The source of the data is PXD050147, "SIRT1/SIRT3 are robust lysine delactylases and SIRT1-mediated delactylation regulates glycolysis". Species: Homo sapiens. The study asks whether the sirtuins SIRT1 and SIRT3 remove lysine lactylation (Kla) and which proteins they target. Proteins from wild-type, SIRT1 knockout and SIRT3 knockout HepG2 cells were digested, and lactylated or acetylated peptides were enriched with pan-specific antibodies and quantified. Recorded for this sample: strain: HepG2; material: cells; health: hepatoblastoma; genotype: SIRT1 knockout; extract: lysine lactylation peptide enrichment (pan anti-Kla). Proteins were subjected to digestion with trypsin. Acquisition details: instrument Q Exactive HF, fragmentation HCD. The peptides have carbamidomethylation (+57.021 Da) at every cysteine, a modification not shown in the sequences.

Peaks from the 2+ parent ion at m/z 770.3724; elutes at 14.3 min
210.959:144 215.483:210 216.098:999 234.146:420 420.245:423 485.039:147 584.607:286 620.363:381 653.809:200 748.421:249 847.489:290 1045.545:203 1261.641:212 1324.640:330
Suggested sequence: SQNTDM(+15.99)VQK(+72.02)SVSK [0.90]
Error: +3.6 ppm; Explained intensity: 73%; Backbone bonds with an ion: 6 of 12; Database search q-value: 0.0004
Identified fragments: 216.098: b2, 234.146: y2, 420.245: y4, 620.363: y5, 653.809: b11++, 748.421: y6, 847.489: y7, 1324.640: y11